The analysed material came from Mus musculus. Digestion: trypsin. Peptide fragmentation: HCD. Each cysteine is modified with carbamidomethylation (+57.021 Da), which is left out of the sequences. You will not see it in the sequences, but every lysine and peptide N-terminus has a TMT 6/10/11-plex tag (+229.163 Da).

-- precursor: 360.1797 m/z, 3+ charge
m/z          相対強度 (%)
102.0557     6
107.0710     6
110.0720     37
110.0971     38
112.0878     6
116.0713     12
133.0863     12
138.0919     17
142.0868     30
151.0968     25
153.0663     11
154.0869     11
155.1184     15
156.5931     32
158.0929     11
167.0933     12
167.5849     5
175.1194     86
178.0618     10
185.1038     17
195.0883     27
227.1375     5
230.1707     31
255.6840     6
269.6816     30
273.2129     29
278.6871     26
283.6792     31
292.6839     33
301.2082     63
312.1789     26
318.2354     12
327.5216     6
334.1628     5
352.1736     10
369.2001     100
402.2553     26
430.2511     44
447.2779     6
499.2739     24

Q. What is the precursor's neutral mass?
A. 1077.517 Da, obtained as 3 × (m/z − 1.00728).

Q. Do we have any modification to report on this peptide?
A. Yes (phosphorylation on S3).

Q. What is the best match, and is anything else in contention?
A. AES[+79.9663]LGHR 99%

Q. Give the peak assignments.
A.
175.1194  y1
312.1789  y2
156.5931  y2 2+
369.2001  y3
185.1038  y3 2+
301.2082  b1
430.2511  b2
158.0929  y1-NH3
352.1736  y3-NH3
499.2739  b3-H3PO4
273.2129  a1
402.2553  a2
327.5216  precursor-H3PO4 3+
167.0933  int GH-CO
195.0883  int GH
102.0557  imm. E
110.0720  imm. H
112.0878  imm. R-NH3
230.1707  cleaved tag

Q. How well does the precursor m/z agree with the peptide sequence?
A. Expected m/z 360.1796; deviation +0.1 ppm.

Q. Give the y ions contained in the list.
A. y1, y2 and y3.